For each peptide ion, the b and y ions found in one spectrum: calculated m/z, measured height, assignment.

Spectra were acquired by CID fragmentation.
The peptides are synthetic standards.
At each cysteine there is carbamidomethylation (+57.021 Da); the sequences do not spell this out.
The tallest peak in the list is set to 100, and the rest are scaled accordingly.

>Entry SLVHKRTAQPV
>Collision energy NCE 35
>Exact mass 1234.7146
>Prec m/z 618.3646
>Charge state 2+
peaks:
[201.123, 3%] (b2)
[215.139, 22%] (y2)
[300.192, 3%] (b3)
[343.198, 2%] (y3)
[361.227, 9%] (b6²⁺)
[411.751, 6%] (b7²⁺)
[414.235, 1%] (y4)
[437.251, 18%] (b4)
[447.269, 1%] (b8²⁺)
[468.772, 44%] (y8²⁺)
[511.299, 100%] (b9²⁺)
[518.307, 55%] (y9²⁺)
[559.825, 32%] (b10²⁺)
[565.346, 13%] (b5)
[574.849, 4%] (y10²⁺)
[671.383, 28%] (y6)
[721.447, 3%] (b6)
[799.478, 40%] (y7)
[822.494, 4%] (b7)
[893.532, 18%] (b8)
[936.537, 24%] (y8)
[1021.590, 92%] (b9)

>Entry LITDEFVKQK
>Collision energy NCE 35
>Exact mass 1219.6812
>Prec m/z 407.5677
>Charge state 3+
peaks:
[227.175, 8%] (b2)
[389.727, 3%] (y6²⁺)
[497.764, 100%] (y8²⁺)
[554.306, 5%] (y9²⁺)

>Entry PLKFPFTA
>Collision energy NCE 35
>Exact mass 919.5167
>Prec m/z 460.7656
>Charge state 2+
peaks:
[191.103, 18%] (y2)
[211.144, 19%] (b2)
[292.184, 3%] (b5²⁺)
[338.171, 2%] (y3)
[339.239, 6%] (b3)
[355.697, 1%] (y6²⁺)
[365.718, 12%] (b6²⁺)
[412.239, 1%] (y7²⁺)
[416.242, 100%] (b7²⁺)
[435.224, 17%] (y4)
[486.307, 16%] (b4)
[582.292, 17%] (y5)
[583.360, 6%] (b5)
[710.387, 72%] (y6)
[730.429, 38%] (b6)
[823.471, 23%] (y7)
[831.476, 3%] (b7)

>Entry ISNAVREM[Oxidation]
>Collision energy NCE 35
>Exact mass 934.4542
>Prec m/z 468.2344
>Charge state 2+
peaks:
[166.053, 21%] (y1)
[201.123, 26%] (b2)
[295.096, 8%] (y2)
[315.166, 10%] (b3)
[368.176, 33%] (y6²⁺)
[386.203, 63%] (b4)
[411.692, 18%] (y7²⁺)
[451.197, 74%] (y3)
[485.272, 14%] (b5)
[550.265, 100%] (y4)
[621.302, 38%] (y5)
[641.373, 17%] (b6)
[735.345, 82%] (y6)
[770.416, 15%] (b7)
[822.377, 27%] (y7)

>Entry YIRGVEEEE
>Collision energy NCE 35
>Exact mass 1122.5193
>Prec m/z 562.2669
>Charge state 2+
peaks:
[245.642, 2%] (b4²⁺)
[277.155, 20%] (b2)
[295.176, 2%] (b5²⁺)
[359.698, 4%] (b6²⁺)
[406.146, 11%] (y3)
[424.219, 13%] (b7²⁺)
[433.256, 29%] (b3)
[480.735, 17%] (y8²⁺)
[488.740, 92%] (b8²⁺)
[490.277, 23%] (b4)
[535.188, 37%] (y4)
[589.346, 44%] (b5)
[634.257, 6%] (y5)
[691.278, 20%] (y6)
[718.388, 57%] (b6)
[847.379, 100%] (y7)
[960.463, 2%] (y8)
[976.473, 83%] (b8)

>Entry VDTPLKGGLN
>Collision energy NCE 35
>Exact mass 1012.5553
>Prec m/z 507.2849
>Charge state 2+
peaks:
[215.103, 55%] (b2)
[316.150, 42%] (b3)
[349.713, 12%] (y7²⁺)
[360.188, 6%] (y4)
[400.237, 82%] (y8²⁺)
[441.258, 12%] (b9²⁺)
[457.751, 6%] (y9²⁺)
[488.283, 12%] (y5)
[601.367, 6%] (y6)
[654.382, 9%] (b6)
[698.420, 100%] (y7)
[768.425, 3%] (b8)
[799.467, 30%] (y8)
[881.509, 21%] (b9)

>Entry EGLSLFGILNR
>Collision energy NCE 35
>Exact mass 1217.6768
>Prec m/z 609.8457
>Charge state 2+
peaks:
[175.119, 1%] (y1)
[187.071, 3%] (b2)
[289.162, 17%] (y2)
[300.155, 5%] (b3)
[360.214, 2%] (y6²⁺)
[387.187, 6%] (b4)
[402.246, 58%] (y3)
[416.756, 4%] (y7²⁺)
[460.272, 4%] (y8²⁺)
[500.271, 18%] (b5)
[515.330, 15%] (y4)
[516.814, 12%] (y9²⁺)
[545.324, 6%] (y10²⁺)
[572.352, 100%] (y5)
[647.340, 15%] (b6)
[704.361, 5%] (b7)
[719.420, 99%] (y6)
[817.445, 8%] (b8)
[832.504, 18%] (y7)
[919.536, 23%] (y8)
[930.529, 6%] (b9)
[1032.620, 3%] (y9)
[1044.572, 2%] (b10)
[1089.641, 1%] (y10)

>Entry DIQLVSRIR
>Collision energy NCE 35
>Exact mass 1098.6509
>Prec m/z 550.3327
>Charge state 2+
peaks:
[175.119, 5%] (y1)
[229.118, 4%] (b2)
[288.203, 3%] (y2)
[357.177, 10%] (b3)
[372.248, 2%] (y6²⁺)
[436.277, 8%] (y7²⁺)
[470.261, 5%] (b4)
[492.819, 100%] (y8²⁺)
[531.336, 6%] (y4)
[569.329, 1%] (b5)
[630.405, 6%] (y5)
[743.489, 5%] (y6)
[812.462, 7%] (b7)
[871.547, 1%] (y7)
[925.547, 8%] (b8)

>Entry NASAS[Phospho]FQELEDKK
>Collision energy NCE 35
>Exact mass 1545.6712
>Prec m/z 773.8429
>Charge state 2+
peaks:
[273.119, 1%] (b3)
[275.208, 11%] (y2)
[344.156, 13%] (b4)
[381.206, 2%] (y6²⁺)
[390.235, 12%] (y3)
[445.235, 25%] (y7²⁺)
[511.155, 4%] (b5)
[518.769, 2%] (y8²⁺)
[519.277, 9%] (y4)
[602.268, 6%] (y9²⁺)
[632.361, 63%] (y5)
[637.787, 4%] (y10²⁺)
[658.223, 12%] (b6)
[681.303, 26%] (y11²⁺)
[700.790, 5%] (b12²⁺)
[716.821, 100%] (y12²⁺)
[761.404, 9%] (y6)
[889.463, 6%] (y7)
[915.324, 3%] (b8)
[1036.531, 11%] (y8)
[1157.451, 3%] (b10)
[1203.529, 8%] (y9)
[1272.478, 15%] (b11)
[1274.566, 2%] (y10)
[1361.599, 3%] (y11)
[1400.573, 1%] (b12)

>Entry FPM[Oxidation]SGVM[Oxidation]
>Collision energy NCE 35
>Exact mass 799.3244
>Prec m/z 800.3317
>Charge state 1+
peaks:
[245.128, 4%] (b2)
[265.122, 1%] (y2)
[392.164, 7%] (b3)
[409.175, 6%] (y4)
[479.196, 11%] (b4)
[536.217, 10%] (b5)
[556.211, 15%] (y5)
[635.286, 100%] (b6)
[653.263, 15%] (y6)

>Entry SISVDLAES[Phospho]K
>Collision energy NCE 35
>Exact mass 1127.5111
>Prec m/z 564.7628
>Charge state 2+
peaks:
[201.123, 21%] (b2)
[288.155, 6%] (b3)
[314.111, 4%] (y2)
[387.224, 3%] (b4)
[421.189, 3%] (y7²⁺)
[443.154, 6%] (y3)
[464.705, 7%] (y8²⁺)
[502.251, 7%] (b5)
[514.191, 13%] (y4)
[521.247, 12%] (y9²⁺)
[615.335, 2%] (b6)
[627.275, 7%] (y5)
[686.372, 1%] (b7)
[742.302, 21%] (y6)
[815.415, 2%] (b8)
[841.370, 7%] (y7)
[928.402, 100%] (y8)
[982.413, 2%] (b9)

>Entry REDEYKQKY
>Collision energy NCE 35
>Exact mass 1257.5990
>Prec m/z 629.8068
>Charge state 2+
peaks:
[310.176, 9%] (y2)
[401.178, 16%] (b3)
[438.235, 3%] (y3)
[475.222, 6%] (b7²⁺)
[530.221, 13%] (b4)
[539.270, 100%] (b8²⁺)
[566.330, 3%] (y4)
[693.284, 8%] (b5)
[729.393, 5%] (y5)
[821.379, 49%] (b6)
[858.436, 5%] (y6)
[949.437, 18%] (b7)

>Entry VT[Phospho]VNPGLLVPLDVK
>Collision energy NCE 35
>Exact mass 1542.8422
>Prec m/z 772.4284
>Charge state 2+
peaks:
[246.181, 3%] (y2)
[281.090, 1%] (b2)
[361.208, 2%] (y3)
[494.201, 14%] (b4)
[525.832, 4%] (y10²⁺)
[571.345, 100%] (y5)
[582.853, 3%] (y11²⁺)
[591.254, 1%] (b5)
[632.387, 2%] (y12²⁺)
[648.275, 1%] (b6)
[670.413, 35%] (y6)
[722.894, 16%] (y13²⁺)
[761.359, 6%] (b7)
[783.497, 19%] (y7)
[874.443, 11%] (b8)
[896.582, 3%] (y8)
[953.603, 3%] (y9)
[973.512, 24%] (b9)
[1050.656, 53%] (y10)
[1164.699, 13%] (y11)
[1183.649, 2%] (b11)
[1263.767, 2%] (y12)
[1298.676, 3%] (b12)
[1397.744, 2%] (b13)

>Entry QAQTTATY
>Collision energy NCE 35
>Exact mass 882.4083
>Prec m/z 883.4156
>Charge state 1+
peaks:
[283.129, 10%] (y2)
[328.162, 5%] (b3)
[354.166, 8%] (y3)
[429.209, 8%] (b4)
[455.214, 17%] (y4)
[530.257, 21%] (b5)
[556.261, 16%] (y5)
[601.294, 57%] (b6)
[684.320, 100%] (y6)
[702.342, 87%] (b7)
[755.357, 2%] (y7)